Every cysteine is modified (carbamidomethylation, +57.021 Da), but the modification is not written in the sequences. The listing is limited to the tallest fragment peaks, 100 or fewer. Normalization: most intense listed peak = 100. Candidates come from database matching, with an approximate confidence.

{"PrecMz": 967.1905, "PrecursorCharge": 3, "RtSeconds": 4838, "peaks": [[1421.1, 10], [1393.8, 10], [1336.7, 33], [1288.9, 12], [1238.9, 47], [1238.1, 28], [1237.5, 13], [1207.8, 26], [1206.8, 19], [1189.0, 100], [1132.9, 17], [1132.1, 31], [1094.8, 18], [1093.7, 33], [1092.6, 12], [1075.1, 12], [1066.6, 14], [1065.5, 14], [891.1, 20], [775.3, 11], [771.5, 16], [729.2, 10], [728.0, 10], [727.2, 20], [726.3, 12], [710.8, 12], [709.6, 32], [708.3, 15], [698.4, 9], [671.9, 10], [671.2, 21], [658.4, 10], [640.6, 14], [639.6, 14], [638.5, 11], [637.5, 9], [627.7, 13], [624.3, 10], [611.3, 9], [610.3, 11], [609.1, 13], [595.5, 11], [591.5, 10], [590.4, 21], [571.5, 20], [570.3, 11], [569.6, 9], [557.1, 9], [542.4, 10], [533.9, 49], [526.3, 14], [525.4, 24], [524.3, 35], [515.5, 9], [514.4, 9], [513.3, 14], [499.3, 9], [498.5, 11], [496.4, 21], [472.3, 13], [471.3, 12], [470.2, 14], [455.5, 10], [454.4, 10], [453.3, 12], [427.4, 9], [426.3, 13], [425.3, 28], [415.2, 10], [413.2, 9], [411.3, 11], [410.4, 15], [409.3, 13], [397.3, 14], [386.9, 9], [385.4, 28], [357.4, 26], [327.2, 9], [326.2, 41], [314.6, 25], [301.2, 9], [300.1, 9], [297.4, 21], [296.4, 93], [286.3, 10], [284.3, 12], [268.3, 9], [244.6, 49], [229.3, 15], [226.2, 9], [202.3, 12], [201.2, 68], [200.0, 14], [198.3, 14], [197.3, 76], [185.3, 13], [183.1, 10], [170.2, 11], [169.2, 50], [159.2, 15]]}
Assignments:
mz,ion
284.3,y2
671.2,y5
1065.5,y9
1393.8,y12
1132.1,y20++
1189.0,y21++
1238.1,y22++
1336.7,y24++
326.2,b3
425.3,b4
524.3,b5
637.5,b6
201.2,a2
498.5,y13+++ or b10++
159.2,W immonium
ID: DIPVVIDADGLWLVAQ(deam)QPALIHSYHK
Estimated probability: 0.15
Other contenders: DIPVVIDADGLWLVAQQ(deam)PALIHSYHK, probability 0.15; DIPVVIDADGLWLVAQQPALIHSYHK isolated at M+1, probability 0.10; other, probability 0.60
Observed mass: 2898.550 Da

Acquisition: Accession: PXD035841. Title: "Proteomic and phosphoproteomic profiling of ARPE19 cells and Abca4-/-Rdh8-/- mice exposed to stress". Species listed for the study: Homo sapiens and Mus musculus. Enzyme used for proteolysis: trypsin. The spectra come from Orbitrap Fusion Lumos, and fragmentation was by HCD. Low-resolution MS/MS; allow 0.5 m/z on fragment masses.